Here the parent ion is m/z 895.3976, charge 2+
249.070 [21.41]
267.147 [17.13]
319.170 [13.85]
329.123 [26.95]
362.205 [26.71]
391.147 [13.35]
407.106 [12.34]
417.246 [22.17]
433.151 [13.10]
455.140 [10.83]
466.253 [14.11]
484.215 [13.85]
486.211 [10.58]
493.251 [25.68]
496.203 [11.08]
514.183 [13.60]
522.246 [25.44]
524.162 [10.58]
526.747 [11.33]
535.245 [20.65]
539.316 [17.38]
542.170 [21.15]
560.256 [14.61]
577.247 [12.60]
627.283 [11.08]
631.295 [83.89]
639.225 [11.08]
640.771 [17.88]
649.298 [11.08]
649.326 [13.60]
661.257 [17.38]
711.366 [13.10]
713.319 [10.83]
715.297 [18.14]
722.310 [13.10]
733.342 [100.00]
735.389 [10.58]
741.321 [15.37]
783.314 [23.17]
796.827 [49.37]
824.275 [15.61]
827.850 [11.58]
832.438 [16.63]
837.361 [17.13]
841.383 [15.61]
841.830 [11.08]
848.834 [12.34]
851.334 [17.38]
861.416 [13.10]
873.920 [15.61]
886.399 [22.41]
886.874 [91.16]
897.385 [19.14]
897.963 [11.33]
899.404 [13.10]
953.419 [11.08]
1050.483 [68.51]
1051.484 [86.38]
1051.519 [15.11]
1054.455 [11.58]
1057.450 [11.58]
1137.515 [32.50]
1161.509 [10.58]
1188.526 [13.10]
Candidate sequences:
1) VVYMC(cam)SPGYTPSEGSR [very strong, 99%]
Matched intensity: 44% | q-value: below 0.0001 | Protein: Complement receptor type 1-like (LOC113065832, A0A6P6M9C4) | Location: 54-69 | Precursor neutral mass: 1788.781 Da
Marked peaks: 319.17 y3, 362.21 b3, 455.14 internal YMC(cam), 493.25 b4, 535.25 y5, 542.17 internal YMC(cam)S, 560.26 y11-18^2+, 640.77 y12-17^2+, 722.31 b6-18, 733.34 y7, 837.36 b7, 886.40 prec-18^2+, 886.87 prec-17^2+, 953.42 y9, 1050.48 y10, 1051.48 y10 13C, 1057.45 b9, 1137.52 y11

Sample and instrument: Proteolysis was carried out with trypsin. MS used: timsTOF Pro.